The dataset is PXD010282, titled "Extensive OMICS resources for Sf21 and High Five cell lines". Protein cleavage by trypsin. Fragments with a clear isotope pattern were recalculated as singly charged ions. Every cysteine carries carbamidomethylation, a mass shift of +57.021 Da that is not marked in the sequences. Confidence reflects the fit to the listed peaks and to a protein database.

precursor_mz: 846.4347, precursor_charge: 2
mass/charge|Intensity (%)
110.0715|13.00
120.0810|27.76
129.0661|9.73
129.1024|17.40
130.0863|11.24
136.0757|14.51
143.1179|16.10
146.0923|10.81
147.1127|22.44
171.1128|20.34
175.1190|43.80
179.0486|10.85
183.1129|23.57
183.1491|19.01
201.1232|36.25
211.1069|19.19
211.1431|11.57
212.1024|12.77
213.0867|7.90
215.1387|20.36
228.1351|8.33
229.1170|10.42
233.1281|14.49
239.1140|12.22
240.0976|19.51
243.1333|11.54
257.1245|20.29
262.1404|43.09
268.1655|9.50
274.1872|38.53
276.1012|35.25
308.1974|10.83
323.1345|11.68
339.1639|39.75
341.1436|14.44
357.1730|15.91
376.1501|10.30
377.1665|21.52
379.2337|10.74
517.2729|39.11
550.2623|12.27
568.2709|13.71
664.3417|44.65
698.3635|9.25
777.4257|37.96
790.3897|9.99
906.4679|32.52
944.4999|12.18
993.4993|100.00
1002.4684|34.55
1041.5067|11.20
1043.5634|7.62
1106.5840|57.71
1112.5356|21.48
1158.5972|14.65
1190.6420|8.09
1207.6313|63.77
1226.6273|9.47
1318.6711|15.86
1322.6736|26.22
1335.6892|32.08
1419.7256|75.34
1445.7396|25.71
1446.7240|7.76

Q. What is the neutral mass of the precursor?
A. 1690.855 Da, where the mass equals 2 times (m/z − 1.00728).

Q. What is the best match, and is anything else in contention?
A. EVQQTLSELFGGEVR [99%]

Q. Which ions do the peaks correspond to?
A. 120.08 -> imm(F); 175.12 -> y1; 201.12 -> a2; 211.11 -> b2-18; 215.14 -> internal-TL; 228.14 -> internal-VQ; 229.12 -> b2; 243.13 -> internal-EL; 257.12 -> internal-QQ; 274.19 -> y2; 339.16 -> b3-18; 357.17 -> b3; 517.27 -> y5; 568.27 -> b5-18; 664.34 -> y6; 777.43 -> y7; 906.47 -> y8; 993.50 -> y9; 1106.58 -> y10; 1207.63 -> y11; 1318.67 -> y12-17; 1335.69 -> y12; 1445.74 -> y13-18; 1446.72 -> y13-17

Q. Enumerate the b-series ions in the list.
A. b2 and b3.

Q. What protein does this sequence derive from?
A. Ataxin-7-like protein 1 (LOC118274666, A0A9R0DCK3, Spodoptera frugiperda), residues 647 to 661 (other genes whose proteins hold it: 1).

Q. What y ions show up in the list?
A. y1, y2, y5, y6, y7, y8, y9, y10, y11 and y12.